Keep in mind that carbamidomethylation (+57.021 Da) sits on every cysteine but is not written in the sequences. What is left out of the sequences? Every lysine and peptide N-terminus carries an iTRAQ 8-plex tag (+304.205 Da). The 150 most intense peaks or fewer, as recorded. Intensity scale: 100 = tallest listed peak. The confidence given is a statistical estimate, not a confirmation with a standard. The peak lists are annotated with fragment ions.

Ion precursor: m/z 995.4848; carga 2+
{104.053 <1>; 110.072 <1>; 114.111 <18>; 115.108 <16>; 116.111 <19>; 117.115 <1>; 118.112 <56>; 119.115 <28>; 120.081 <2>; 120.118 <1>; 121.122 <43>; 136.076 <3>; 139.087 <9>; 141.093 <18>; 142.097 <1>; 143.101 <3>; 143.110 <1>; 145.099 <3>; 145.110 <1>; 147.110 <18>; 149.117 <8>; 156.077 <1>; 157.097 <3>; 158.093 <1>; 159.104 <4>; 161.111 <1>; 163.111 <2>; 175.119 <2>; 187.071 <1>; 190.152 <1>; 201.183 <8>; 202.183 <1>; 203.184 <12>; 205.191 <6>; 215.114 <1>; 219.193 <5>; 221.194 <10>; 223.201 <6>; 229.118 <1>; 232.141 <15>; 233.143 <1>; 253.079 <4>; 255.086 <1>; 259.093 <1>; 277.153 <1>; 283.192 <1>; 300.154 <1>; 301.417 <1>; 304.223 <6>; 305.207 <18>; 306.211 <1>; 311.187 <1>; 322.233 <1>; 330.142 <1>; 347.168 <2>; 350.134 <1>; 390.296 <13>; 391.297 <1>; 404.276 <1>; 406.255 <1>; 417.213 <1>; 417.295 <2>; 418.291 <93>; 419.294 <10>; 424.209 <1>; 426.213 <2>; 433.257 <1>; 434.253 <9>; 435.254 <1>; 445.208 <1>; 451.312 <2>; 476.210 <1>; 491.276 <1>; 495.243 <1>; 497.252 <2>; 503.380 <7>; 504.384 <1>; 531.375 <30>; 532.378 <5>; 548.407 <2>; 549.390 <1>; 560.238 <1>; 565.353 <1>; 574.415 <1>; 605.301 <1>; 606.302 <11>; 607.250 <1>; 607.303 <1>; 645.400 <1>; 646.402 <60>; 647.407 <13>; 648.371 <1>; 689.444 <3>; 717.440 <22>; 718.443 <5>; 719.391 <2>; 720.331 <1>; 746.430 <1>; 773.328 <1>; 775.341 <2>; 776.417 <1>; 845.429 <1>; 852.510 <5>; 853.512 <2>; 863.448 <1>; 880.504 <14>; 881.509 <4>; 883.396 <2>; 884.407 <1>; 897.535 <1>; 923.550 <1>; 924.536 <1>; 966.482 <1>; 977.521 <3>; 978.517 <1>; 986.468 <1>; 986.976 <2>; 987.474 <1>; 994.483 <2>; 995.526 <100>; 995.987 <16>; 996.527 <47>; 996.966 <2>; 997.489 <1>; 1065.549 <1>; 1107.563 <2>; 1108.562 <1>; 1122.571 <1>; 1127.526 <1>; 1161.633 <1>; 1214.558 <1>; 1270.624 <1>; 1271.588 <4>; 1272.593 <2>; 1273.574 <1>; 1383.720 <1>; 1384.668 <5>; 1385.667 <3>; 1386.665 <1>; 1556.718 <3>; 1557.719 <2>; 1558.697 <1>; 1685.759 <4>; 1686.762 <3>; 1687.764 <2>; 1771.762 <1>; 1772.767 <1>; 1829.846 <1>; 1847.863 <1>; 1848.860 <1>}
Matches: unassigned

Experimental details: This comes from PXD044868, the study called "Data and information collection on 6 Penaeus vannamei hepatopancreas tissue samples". Species: Penaeus vannamei. Recorded for this sample: material: hepatopancreas; treatment: white spot syndrome virus infection; time: 12 h post infection. Digested with trypsin. Which instrument? Q Exactive HF.